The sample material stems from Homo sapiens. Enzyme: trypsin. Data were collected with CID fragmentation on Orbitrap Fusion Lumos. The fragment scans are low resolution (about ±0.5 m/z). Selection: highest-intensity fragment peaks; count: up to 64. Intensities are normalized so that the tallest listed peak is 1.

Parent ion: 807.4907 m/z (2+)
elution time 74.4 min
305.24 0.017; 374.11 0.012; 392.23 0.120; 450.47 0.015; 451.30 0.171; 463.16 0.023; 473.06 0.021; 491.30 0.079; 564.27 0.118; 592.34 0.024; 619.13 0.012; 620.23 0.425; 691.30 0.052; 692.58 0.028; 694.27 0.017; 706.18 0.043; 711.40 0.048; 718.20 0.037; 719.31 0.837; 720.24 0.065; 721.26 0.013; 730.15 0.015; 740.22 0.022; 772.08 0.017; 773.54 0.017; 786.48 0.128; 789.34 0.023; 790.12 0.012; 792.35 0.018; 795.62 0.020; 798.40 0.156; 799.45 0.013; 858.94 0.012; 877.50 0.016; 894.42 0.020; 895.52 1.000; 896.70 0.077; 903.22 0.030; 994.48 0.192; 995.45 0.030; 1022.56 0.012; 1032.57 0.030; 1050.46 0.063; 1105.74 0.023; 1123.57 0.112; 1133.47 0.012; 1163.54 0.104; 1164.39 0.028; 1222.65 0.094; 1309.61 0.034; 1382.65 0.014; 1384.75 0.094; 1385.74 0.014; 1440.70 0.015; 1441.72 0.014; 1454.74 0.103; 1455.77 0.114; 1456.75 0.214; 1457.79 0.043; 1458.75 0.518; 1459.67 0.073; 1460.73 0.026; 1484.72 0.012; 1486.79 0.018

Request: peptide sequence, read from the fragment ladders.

From precursor m/z 807.4907 and charge 2+, the neutral mass comes to 1612.967 Da.

y ladder, starting at 19.018 for water plus a proton, read from the C-terminus:
y1 451.30: +432.28 = K(+304.21)
y2 564.27: +112.97 = L/I
y3 711.40: +147.13 = F
y5 895.52: +184.12 = a gap (could be A + L/I, or P + S, in either order)
y6 994.48: +98.96 = V
y7 1123.57: +129.09 = E
y8 1222.65: +99.08 = V
Spacing between the final y ion and MH+: 391.32 = S with the terminal +304.21

b series, N-terminal residue first, counted from a proton (1.007):
b1 392.23: +391.22 = S with the terminal +304.21
b2 491.30: +99.07 = V
b3 620.23: +128.93 = E
b4 719.31: +99.08 = V
b ion 1050.46: +331.15 = a gap, left open
b ion 1163.54: +113.08 = L/I
From the final b ion to the full peptide (MH+, water subtracted): 432.42 = K(+304.21)

Putting the steps together: [+304.2071]-SVEV<gap 184.12>FLK[+304.2071]. This is not a full sequence. Leu and Ile weigh the same, so both are written L.

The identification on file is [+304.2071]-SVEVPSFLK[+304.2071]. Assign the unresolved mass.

PS weighs 184.085, for the gap of 184.12.
Whole peptide: calculated 1612.969 Da, measured 1612.967.

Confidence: confident
Explained peaks: 451.30: y1 +K[+304.2071]; 564.27: y2 +L; 711.40: y3 +F; 895.52: y5 +PS; 994.48: y6 +V; 1123.57: y7 +E; 1222.65: y8 +V; 392.23: b1 +[+304.2071]-S; 491.30: b2 +V; 620.23: b3 +E; 719.31: b4 +V; 1050.46: b7 +PSF; 1163.54: b8 +L; 877.50: y5-H2O; 1032.57: b7-H2O; 463.16: a2; 592.34: a3; 691.30: a4; 720.24: b4+i; 896.70: y5+i; 995.45: y6+i; 1164.39: b8+i